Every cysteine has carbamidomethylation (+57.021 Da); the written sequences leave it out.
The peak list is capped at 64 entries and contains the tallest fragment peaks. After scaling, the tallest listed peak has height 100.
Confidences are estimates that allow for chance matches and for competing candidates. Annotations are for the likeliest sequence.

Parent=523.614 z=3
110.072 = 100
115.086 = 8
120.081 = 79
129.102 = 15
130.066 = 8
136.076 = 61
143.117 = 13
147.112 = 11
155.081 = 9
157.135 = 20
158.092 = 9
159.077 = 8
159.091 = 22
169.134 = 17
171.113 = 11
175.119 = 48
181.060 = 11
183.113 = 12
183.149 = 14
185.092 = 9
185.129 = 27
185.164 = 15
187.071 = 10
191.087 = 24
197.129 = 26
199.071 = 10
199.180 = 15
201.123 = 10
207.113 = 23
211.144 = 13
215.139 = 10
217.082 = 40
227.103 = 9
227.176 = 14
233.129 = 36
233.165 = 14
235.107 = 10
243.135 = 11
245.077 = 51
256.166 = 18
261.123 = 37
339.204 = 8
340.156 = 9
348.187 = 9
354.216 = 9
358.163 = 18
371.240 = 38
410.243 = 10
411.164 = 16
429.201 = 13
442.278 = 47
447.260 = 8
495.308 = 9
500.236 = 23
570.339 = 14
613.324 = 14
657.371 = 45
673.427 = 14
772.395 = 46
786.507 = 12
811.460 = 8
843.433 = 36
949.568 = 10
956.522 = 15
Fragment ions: 175.119 -> y1, 371.240 -> y3, 442.278 -> y4, 570.339 -> y5, 657.371 -> y6, 772.395 -> y7, 843.433 -> y8, 956.522 -> y9, 245.077 -> b2, 358.163 -> b3, 429.201 -> b4, 500.236 -> b5, 613.324 -> b6, 158.092 -> y1-NH3, 354.216 -> y3-NH3, 340.156 -> b3-H2O, 217.082 -> a2, 256.166 -> LAA internal
Candidate: DELAALLADSQAPVR (prob. 0.99)
Molecular formula: C67H113N19O24; Monoisotopic mass: 1567.8206 Da; Bonds covered: 12 of 14; Organism: Streptomyces rimosus; Neutral mass: 1567.820 Da; Order not fixed by the main ion series: D1-E2, P13-V14

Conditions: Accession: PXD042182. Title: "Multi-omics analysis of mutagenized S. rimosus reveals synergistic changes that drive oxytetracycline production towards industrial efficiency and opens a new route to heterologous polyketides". This one is from Streptomyces rimosus subsp. rimosus. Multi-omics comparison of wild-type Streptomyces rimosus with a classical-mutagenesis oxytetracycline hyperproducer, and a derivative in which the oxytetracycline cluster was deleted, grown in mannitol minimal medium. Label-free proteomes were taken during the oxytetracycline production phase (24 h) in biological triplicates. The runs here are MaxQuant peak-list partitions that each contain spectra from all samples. Glass-bead lysis in ammonium bicarbonate, trifluoroethanol, DTT/iodoacetamide, trypsin digestion, SepPak cleanup; nanoLC C18 67 min gradient on Q Exactive Plus, data-dependent top 10 HCD; MaxQuant label-free quantification. Recorded for this sample: material: cells. Digestion was done with trypsin. Fragment peaks have been charge-reduced to 1+ wherever their charge could be determined.